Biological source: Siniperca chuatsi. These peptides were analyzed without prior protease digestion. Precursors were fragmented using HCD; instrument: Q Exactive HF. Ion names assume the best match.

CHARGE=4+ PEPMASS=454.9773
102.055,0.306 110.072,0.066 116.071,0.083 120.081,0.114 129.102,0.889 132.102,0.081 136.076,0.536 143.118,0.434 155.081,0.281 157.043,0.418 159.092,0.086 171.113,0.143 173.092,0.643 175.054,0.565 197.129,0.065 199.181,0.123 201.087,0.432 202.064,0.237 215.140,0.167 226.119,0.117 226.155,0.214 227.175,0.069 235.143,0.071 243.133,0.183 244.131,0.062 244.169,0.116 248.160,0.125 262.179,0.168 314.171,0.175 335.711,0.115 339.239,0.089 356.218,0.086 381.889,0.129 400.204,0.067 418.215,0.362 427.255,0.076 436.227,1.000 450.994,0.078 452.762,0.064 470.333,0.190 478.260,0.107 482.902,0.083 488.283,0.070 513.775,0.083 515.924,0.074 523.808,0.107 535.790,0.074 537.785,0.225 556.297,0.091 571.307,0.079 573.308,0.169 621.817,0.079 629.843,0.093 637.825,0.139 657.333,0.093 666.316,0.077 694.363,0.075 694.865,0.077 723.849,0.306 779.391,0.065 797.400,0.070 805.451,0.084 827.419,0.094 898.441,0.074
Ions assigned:
ion	m/z
y10 2+	637.825
y12 2+	723.849
y12 3+	482.902
y13 3+	515.924
b2	201.087
a2	173.092
a3	244.131
imm E	102.055
imm W	159.092
Rank 1: AEAVGDWRKNIEDKAD - strong
Modified residues: none | Formula: C77H121N23O28 | Calculated mass: 1815.8751 Da | Share of listed intensity explained: 18% | Bonds covered: 4 of 15 | Neutral mass: 1815.880 Da | Residues whose order the peaks leave open: A1-E2, G5-D6, W7-D16